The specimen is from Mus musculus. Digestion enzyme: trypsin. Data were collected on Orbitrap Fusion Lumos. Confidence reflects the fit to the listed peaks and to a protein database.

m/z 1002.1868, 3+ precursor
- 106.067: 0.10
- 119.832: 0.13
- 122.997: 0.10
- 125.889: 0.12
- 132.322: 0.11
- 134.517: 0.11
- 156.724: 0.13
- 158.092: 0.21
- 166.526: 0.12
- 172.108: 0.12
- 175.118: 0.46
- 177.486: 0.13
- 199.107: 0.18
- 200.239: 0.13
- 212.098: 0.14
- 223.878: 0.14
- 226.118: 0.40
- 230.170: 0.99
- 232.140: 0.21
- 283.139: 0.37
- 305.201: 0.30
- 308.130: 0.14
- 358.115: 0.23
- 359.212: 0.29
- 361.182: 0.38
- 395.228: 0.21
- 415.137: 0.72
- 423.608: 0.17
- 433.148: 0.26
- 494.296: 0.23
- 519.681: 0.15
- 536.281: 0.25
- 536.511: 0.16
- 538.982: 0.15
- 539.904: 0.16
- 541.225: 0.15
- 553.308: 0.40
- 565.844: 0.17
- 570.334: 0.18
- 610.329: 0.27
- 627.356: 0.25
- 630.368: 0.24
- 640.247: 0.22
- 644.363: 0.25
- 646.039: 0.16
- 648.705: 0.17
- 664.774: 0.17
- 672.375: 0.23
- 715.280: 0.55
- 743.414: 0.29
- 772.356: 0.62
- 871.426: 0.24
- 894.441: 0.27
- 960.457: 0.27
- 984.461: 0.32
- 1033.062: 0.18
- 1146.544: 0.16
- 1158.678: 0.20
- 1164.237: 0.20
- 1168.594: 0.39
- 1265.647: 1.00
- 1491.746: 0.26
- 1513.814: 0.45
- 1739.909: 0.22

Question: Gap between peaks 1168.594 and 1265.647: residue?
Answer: Gap 97.053: proline (P), residue mass 97.053.

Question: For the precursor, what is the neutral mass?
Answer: 3003.539 Da, obtained as 3 × (m/z − 1.00728).

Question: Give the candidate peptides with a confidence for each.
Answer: [TMT6plex]-EALEK[TMT6plex]EEPEPEPPTVVPQADEGR
Estimated probability: 0.99

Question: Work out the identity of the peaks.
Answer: y1-NH3 at 158.092, y1 at 175.118, whole tag at 230.170, y2 at 232.140, b1 at 359.212, y3 at 361.182, int PPTV at 395.228, int PPTVV at 494.296, int PQADE at 541.225, b7^2 at 644.363, b4 at 672.375, y7 at 772.356, y8 at 871.426, b6 at 1158.678, y11 at 1168.594, y12 at 1265.647, y14 at 1491.746, b9 at 1513.814, b11 at 1739.909

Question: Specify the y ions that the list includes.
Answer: y1, y2, y3, y7, y8, y11, y12 and y14.